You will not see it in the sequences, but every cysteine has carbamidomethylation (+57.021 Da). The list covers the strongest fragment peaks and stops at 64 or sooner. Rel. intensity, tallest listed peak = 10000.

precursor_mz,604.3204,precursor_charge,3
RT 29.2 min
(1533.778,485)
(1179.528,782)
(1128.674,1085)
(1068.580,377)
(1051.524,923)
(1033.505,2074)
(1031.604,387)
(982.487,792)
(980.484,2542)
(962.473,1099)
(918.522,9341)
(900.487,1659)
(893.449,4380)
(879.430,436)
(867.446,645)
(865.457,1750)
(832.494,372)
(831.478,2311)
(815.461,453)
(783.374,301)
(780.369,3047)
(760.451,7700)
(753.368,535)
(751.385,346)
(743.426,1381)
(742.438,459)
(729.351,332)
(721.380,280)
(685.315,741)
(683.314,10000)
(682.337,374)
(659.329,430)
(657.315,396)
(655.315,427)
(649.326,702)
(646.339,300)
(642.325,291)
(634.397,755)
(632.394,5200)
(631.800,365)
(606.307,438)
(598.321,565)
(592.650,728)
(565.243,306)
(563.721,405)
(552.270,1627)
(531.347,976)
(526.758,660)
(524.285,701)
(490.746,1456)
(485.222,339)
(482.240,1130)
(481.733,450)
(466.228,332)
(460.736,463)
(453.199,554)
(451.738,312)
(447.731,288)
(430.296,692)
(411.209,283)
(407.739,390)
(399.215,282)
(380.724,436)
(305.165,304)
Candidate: TDVHVMPISAQTTIGIK (confident)
Theoretical neutral mass: 1809.9659 Da
Intensity explained: 78%
Bond coverage: 10 of 16
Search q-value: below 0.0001
From protein: Elongation factor 1-alpha (PDIGIT_LOCUS4892, A0A9W4UAL4)
Location: 460-476
Species: Periconia digitata
Precursor neutral mass: 1809.939 Da
Order taken from the database: T1-H4, I14-K17
Annotation:
380.724	y7^2+
407.739	y8-17^2+
430.296	y4
453.199	b4
481.733	b9-18^2+
490.746	b9^2+
531.347	y5
552.270	b5
598.321	prec-18^3+
631.800	b12-18^2+
632.394	y6
655.315	a6
682.337	b13-18^2+
683.314	b6
742.438	y7-18
743.426	y7-17
760.451	y7
780.369	b7
831.478	y8
865.457	a8
893.449	b8
918.522	y9
962.473	b9-18
980.484	b9
1031.604	y10
1033.505	b10-18
1051.524	b10
1128.674	y11
1533.778	b15-18

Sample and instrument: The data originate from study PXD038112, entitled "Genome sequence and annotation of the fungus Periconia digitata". The sample derives from Periconia digitata. Sample conditions: strain: Y3 (CNCM I-4278); material: mycelium. The proteins had been digested by trypsin. Recorded on timsTOF Pro.